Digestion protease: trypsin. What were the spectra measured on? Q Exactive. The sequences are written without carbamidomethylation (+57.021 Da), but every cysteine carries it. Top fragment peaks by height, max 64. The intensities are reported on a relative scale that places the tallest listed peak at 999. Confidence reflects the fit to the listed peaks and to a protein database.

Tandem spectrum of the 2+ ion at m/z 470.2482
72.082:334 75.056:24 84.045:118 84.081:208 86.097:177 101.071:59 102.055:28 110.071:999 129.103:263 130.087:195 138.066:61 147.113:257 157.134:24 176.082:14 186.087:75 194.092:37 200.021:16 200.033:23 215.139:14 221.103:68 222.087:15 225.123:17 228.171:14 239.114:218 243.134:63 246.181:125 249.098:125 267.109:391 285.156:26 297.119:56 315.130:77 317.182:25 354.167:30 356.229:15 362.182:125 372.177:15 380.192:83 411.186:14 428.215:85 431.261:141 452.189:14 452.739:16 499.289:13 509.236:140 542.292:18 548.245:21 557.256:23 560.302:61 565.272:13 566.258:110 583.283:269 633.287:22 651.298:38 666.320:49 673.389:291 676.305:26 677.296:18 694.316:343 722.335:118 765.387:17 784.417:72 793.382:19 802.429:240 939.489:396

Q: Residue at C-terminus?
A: Lysine [K].

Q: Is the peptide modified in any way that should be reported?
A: No, there is none to report.

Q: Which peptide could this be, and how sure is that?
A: HELEGQVK
Probability: 0.99

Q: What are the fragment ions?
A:
147.11 y1
246.18 y2
431.26 y4
560.30 y5
673.39 y6
802.43 y7
267.11 b2
380.19 b3
509.24 b4
566.26 b5
694.32 b6
793.38 b7
129.10 y1-H2O
130.09 y1-NH3
228.17 y2-H2O
356.23 y3-H2O
542.29 y5-H2O
784.42 y7-H2O
249.10 b2-H2O
362.18 b3-H2O
548.25 b5-H2O
676.31 b6-H2O
239.11 a2
666.32 a6
765.39 a7
939.49 parent
186.09 int GQ
215.14 int EL-CO
225.12 int EL-H2O
243.13 int EL
285.16 int GQV
297.12 int EGQ-H2O
315.13 int EGQ
354.17 int ELE-H2O
372.18 int ELE
428.22 int LEGQ
72.08 imm(V)
84.05 imm(E-H2O)
84.08 imm(K-NH3)
86.10 imm(L/I)
101.07 imm(Q)
102.06 imm(E)
110.07 imm(H)

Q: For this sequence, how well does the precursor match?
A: The mass error is -0.3 ppm, as the calculated m/z is 470.2483.

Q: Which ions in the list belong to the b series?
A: b2, b3, b4, b5, b6 and b7.

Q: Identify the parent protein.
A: SUF system FeS assembly protein, NifU family (FUT82_16930, A0A0B7GW79, Treponema phagedenis), residues 22 to 29.

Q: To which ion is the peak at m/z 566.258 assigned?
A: m/z 566.258 represents b5, namely the first 5 residues (HELEG), charge 1+.